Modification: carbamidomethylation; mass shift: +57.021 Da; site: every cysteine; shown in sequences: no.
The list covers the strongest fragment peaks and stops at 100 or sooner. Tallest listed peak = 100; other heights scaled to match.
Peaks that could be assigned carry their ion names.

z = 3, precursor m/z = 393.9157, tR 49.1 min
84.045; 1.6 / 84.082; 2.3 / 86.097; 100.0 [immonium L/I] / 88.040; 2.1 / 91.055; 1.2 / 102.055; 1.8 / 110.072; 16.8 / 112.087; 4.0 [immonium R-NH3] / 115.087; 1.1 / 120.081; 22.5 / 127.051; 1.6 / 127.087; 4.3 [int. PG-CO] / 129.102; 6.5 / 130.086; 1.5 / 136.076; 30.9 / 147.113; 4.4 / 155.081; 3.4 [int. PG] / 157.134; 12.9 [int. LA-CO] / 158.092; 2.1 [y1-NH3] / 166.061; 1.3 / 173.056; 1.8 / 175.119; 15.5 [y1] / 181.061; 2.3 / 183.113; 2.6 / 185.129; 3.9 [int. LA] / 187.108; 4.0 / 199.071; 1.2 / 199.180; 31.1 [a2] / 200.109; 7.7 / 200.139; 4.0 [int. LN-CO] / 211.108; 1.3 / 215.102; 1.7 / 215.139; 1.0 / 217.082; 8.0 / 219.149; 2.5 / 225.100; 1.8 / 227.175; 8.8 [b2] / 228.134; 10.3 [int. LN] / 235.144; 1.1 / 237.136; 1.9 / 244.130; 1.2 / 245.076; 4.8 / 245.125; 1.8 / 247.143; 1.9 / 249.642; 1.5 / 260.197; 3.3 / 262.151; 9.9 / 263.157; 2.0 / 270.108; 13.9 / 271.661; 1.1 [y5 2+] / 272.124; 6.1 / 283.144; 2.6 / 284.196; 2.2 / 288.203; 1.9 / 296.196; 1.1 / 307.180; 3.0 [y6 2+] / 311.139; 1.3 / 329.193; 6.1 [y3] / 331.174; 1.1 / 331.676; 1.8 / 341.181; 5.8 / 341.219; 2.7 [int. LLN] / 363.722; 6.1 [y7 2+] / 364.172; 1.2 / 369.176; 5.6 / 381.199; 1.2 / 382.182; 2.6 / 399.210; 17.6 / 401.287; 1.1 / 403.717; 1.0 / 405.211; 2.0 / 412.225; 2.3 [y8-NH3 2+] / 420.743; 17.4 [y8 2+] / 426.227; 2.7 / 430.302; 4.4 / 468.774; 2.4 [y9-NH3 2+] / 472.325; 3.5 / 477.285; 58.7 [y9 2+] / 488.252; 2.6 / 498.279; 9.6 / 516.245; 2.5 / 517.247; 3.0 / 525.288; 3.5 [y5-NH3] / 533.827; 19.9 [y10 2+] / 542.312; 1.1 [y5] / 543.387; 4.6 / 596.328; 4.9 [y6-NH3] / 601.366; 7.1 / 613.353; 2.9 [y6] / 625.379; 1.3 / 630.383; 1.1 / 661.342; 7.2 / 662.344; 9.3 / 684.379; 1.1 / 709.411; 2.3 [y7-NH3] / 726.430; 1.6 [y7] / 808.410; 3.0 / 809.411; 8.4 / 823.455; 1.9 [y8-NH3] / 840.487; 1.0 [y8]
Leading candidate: LLLNLAGRPGR (prob. 99%)
Monoisotopic mass: 1178.7248 Da | Error: +0.4 ppm | Matched intensity: 53% | Bond coverage: 8 of 10 | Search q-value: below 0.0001 | Species: Myxococcus xanthus | Observed mass: 1178.725 Da

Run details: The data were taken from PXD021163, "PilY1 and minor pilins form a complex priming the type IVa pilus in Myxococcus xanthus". Material from Myxococcus xanthus DK 1622 was analysed. Conditions of this sample: strain: DK1622 derivative. Cleavage enzyme: trypsin. Source instrument: Q Exactive.